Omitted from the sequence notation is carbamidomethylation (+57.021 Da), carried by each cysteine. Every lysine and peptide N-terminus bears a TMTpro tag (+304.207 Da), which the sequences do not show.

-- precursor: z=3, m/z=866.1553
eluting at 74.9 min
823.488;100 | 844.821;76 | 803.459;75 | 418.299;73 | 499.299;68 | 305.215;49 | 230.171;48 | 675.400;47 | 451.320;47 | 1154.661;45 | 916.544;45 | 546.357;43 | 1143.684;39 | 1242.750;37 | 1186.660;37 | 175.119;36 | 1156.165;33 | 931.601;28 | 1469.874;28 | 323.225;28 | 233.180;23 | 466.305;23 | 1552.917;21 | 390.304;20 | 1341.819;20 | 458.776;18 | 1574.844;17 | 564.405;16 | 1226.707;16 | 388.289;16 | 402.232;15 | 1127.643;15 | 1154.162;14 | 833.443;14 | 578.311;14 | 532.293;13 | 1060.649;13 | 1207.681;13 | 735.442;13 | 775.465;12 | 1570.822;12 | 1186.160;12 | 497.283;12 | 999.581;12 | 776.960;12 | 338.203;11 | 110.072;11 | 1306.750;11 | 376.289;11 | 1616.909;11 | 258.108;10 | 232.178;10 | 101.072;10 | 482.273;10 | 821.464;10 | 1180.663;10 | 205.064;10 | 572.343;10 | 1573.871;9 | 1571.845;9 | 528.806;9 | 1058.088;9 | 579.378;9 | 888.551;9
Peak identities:
| m/z | ion |
|---|---|
| 175.119 | y1 |
| 499.299 | y4 |
| 931.601 | y5 |
| 466.305 | y5++ |
| 1060.649 | y6 |
| 1207.681 | y7 |
| 1306.750 | y8 |
| 418.299 | b1 |
| 546.357 | b2 |
| 675.400 | b3 |
| 803.459 | b4 |
| 916.544 | b5 |
| 482.273 | y4-NH3 |
| 1143.684 | y7-CH4SO |
| 1242.750 | y8-CH4SO |
| 1341.819 | y9-CH4SO |
| 1469.874 | y11-CH4SO |
| 1616.909 | y12-CH4SO |
| 999.581 | b6-CH4SO |
| 1127.643 | b8-CH4SO |
| 1226.707 | b9-CH4SO |
| 390.304 | a1 |
| 775.465 | a4 |
| 888.551 | a5 |
| 844.821 | parent-CH4SO+++ |
| 101.072 | Imm-Q |
| 305.215 | cleaved tag |
Sequence: LQEQLM[+15.9949]GAVVM[+15.9949]EKPNIR
Probability: 99%
Modifications: oxidation on M6 and oxidation on M11
Calculated monoisotopic mass: 2595.4374 Da
Precursor mass error: +2.6 ppm
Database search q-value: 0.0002
Protein's organism: Homo sapiens
Residues whose order the peaks leave open: M6-V9, P14-I16

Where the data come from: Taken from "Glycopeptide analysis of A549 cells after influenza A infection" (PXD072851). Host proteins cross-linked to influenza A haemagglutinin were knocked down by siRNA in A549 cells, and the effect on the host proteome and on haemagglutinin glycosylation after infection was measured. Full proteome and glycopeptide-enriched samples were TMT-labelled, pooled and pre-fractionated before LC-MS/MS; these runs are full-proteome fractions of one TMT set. Experimental condition: organism: Homo sapiens; influenza A virus; strain: A549; material: cells; fraction: F13. Digestion protease: trypsin. The fragmentation method was HCD.